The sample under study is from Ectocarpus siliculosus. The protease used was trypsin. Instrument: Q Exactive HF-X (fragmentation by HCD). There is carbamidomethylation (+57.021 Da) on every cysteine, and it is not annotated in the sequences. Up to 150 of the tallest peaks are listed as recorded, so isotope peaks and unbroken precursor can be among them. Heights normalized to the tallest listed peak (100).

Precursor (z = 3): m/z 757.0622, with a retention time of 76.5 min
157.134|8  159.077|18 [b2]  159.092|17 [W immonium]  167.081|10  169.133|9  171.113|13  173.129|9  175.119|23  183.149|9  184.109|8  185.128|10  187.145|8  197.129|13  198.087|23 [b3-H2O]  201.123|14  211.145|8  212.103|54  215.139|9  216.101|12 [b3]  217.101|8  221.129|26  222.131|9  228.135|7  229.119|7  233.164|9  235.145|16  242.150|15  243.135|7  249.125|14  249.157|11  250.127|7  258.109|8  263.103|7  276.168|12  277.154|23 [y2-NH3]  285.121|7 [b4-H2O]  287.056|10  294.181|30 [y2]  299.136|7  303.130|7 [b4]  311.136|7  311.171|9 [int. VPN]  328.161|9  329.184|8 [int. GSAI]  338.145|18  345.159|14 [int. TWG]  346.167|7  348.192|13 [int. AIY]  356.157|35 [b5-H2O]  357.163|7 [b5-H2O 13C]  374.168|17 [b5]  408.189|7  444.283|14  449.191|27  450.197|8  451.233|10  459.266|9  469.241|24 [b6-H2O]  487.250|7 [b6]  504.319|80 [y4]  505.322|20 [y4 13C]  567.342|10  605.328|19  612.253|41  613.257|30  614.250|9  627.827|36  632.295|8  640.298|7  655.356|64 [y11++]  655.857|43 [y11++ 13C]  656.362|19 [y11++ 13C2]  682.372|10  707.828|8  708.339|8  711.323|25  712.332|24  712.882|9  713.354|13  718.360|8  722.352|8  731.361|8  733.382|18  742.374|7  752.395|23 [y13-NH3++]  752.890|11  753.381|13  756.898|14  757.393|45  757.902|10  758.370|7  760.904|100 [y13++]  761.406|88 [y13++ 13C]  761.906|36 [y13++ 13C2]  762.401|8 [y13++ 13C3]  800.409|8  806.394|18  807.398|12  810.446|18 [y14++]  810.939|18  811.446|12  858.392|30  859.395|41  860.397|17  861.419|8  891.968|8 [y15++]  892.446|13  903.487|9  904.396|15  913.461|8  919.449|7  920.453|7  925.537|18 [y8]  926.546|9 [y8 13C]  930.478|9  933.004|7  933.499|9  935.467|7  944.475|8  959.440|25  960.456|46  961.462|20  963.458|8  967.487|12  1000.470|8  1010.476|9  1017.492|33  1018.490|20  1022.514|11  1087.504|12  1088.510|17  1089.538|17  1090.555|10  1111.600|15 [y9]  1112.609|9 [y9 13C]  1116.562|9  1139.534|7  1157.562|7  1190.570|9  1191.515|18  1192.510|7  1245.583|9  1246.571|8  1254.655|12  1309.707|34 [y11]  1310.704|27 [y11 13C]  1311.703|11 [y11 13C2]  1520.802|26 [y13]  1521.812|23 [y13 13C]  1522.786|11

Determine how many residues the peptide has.
Peptide length = 21 residues.

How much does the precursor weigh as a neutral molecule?
2268.165 Da, obtained as 3 × (m/z − 1.00728).

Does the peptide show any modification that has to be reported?
No modifications to list.

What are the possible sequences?
GTGSAIYVPNPTWGNHIPIFK 99%

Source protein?
Aspartate aminotransferase (AAT, D7FVR8), residues 121 to 141.

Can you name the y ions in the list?
y2, y4, y8, y9, y11, y13, y14 and y15.

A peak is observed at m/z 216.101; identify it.
The signal at m/z 216.101 is annotated b3: the first 3 residues (GTG), charge 1+.